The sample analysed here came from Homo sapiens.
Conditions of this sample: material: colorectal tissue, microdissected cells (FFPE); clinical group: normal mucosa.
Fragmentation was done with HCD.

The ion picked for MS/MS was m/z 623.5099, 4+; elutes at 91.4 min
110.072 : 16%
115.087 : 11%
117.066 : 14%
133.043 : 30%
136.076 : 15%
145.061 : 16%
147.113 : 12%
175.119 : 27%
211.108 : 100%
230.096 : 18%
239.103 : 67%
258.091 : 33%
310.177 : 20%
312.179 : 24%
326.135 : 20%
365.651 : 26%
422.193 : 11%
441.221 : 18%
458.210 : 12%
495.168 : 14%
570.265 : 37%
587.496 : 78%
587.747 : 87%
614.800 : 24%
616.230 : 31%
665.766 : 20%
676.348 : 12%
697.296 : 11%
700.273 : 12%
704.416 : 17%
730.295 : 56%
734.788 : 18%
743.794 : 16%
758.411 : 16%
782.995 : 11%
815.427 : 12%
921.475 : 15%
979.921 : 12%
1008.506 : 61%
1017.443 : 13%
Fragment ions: 587.747 [y19^4 13C]; 587.496 [y19^4]; 730.295 [y5]; 570.265 [y4]; 133.043 [imm(C(cam))]; 175.119 [y1]; 365.651 [y5^2]; 312.179 [y2]; 441.221 [y3]; 145.061 [b2]; 110.072 [imm(H)]; 117.066 [a2]; 1017.443 [y8]; 979.921 [y16^2]; 782.995 [y19^3]; 422.193 [y6^2]; 697.296 [y17^3]
Likeliest peptide: GSPC(+57.02)MDTC(+57.02)SHLEVSSLC(+57.02)EEHR
Reliability: confident, 99%
PTMs: carbamidomethylation on C4, carbamidomethylation on C8 and carbamidomethylation on C17
Formula: C97H155N31O38S4
Calculated monoisotopic mass: 2490.0032 Da
Error: +2.9 ppm
Matched intensity: 46%
Protein: Mucin-2 (MUC2, Q02817)
Precursor neutral mass: 2490.010 Da
Order taken from the database: G1-S2, P3-C4, D6-V13